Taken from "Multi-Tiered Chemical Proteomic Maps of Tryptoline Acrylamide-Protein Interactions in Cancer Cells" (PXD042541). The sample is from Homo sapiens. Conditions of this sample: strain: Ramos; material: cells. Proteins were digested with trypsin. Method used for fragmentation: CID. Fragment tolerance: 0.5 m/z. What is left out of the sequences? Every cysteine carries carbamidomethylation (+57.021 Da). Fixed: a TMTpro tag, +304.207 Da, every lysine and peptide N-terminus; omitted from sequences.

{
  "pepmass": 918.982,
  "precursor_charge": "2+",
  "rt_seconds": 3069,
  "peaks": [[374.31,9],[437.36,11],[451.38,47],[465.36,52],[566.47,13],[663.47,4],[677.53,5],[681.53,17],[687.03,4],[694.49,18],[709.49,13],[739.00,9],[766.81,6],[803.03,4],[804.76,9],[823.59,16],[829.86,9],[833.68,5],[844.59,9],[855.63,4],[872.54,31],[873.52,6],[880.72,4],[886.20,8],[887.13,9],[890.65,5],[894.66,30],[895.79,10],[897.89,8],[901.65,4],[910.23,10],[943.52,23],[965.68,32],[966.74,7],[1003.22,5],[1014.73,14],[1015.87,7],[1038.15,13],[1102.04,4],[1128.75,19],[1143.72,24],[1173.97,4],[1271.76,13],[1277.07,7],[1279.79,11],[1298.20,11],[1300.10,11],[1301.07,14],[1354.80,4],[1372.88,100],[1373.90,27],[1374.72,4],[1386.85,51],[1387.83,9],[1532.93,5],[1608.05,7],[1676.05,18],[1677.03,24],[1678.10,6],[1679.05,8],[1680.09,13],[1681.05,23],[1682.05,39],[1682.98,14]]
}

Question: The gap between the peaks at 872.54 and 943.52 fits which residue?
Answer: Measured gap 70.98 versus residue mass 71.04: a match to alanine (A).

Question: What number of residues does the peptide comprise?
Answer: Its length is 10 residues.

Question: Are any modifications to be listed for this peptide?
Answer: Negative.

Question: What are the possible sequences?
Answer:
1. CPFYAAEQDK, very high

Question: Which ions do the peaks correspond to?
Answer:
  1372.88 y9
  465.36 b1
  1386.85 b9
  451.38 y1
  965.68 y6
  872.54 b4
  894.66 y5
  1373.90 y9 M+1
  1143.72 b7
  943.52 b5
  1128.75 y7
  694.49 y3
  681.53 a3
  823.59 y4
  1014.73 b6
  709.49 b3
  1271.76 b8
  566.47 y2
  437.36 a1
  910.23 prec-18^2
  895.79 y5 M+1
  1387.83 b9 M+1
  844.59 a4
  1015.87 b6 M+1
  966.74 y6 M+1
  873.52 b4 M+1
  677.53 y3-17
  687.03 y9^2
  1354.80 y9-18
  855.63 b4-17

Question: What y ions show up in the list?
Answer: y1, y2, y3, y4, y5, y6, y7 and y9.

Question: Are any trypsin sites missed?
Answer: None were missed.

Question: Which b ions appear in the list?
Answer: b1, b3, b4, b5, b6, b7, b8 and b9.

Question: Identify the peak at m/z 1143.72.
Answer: m/z 1143.72, ion b7, the first 7 residues (CPFYAAE), charge 1+.